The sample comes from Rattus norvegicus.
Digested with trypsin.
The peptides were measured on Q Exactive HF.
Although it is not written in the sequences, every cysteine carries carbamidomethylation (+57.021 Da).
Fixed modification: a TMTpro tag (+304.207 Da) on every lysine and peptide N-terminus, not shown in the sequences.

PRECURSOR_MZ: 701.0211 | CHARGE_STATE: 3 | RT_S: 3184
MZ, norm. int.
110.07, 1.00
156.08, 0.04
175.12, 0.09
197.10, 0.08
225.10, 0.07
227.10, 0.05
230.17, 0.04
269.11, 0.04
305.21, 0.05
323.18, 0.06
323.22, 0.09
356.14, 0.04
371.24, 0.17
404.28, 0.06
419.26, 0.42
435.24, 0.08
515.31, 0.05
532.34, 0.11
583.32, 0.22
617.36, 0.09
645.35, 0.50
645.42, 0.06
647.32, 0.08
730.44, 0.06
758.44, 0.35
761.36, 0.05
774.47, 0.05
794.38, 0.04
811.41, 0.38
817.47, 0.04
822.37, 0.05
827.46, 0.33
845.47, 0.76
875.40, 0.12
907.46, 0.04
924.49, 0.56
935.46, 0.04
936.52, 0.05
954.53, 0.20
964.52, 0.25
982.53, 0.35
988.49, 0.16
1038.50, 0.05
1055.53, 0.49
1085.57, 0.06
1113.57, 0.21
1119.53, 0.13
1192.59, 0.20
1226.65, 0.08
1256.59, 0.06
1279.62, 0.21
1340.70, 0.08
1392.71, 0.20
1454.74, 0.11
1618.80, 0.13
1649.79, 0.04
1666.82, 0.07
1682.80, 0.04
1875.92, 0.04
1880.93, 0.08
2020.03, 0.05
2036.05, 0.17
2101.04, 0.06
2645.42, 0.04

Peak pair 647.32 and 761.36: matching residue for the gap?
Subtraction gives 114.04, which matches the residue mass of asparagine (N) (114.04).

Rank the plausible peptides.
1) NPEISHMLNNPDIM(ox)R - 99%

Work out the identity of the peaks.
y1 = 175.12, y3 = 435.24, y5 = 647.32, y6 = 761.36, y7 = 875.40, y8 = 988.49, y9 = 1119.53, y10 = 1256.59, y14 = 1682.80, b1 = 419.26, b3 = 645.35, b4 = 758.44, b5 = 845.47, b6 = 982.53, b7 = 1113.57, b8 = 1226.65, b9 = 1340.70, b10 = 1454.74, b12 = 1666.82, y3-CH4SO = 371.24, y5-CH4SO = 583.32, y7-CH4SO = 811.41, y8-CH4SO = 924.49, y9-CH4SO = 1055.53, y10-CH4SO = 1192.59, y11-CH4SO = 1279.62, y12-CH4SO = 1392.71, y14-CH4SO = 1618.80, b5-H2O = 827.46, b6-H2O = 964.52, b12-NH3 = 1649.79, a3 = 617.36, a4 = 730.44, a5 = 817.47, a6 = 954.53, a7 = 1085.57, precursor = 2101.04, internal-SH-CO = 197.10, internal-SH = 225.10, internal-PE = 227.10, internal-HM = 269.11, internal-SHM = 356.14, Imm-H = 110.07, cleaved tag = 305.21

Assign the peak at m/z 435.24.
m/z 435.24 is due to y3, that is, the last 3 residues (IMR), charge 1+.

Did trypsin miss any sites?
Count: 0.

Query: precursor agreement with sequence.
Expected m/z 701.0212; deviation -0.1 ppm.